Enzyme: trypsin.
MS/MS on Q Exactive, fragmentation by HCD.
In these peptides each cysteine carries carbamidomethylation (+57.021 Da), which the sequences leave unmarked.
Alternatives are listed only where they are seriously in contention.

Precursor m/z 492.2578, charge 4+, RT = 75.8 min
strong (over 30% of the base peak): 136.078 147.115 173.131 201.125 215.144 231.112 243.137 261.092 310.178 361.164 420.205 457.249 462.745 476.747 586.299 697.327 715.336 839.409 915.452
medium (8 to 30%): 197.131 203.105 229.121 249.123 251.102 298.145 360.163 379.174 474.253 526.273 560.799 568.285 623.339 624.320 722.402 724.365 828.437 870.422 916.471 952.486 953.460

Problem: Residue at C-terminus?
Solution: That is lysine (K).

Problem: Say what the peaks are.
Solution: 136.08 = Imm-Y, 147.12 = y1, 173.13 = int(SL-CO), 201.13 = int(SL), 229.12 = int(ID), 243.14 = int(EI), 310.18 = y2, 420.21 = b7^2, 457.25 = y3, 476.75 = b8^2, 526.27 = b9^2, 560.80 = b10-H2O^2, 568.29 = y4-H2O, 586.30 = y4, 697.33 = y5-H2O, 715.34 = y5, 724.37 = b6, 828.44 = y6, 839.41 = b7, 915.45 = y7, 952.49 = b8

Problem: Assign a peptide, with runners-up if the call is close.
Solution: SKHEEIDLVSLEEFYK
How sure: confident, 99%

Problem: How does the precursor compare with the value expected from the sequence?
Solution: Expected m/z 492.2506; deviation +14.7 ppm.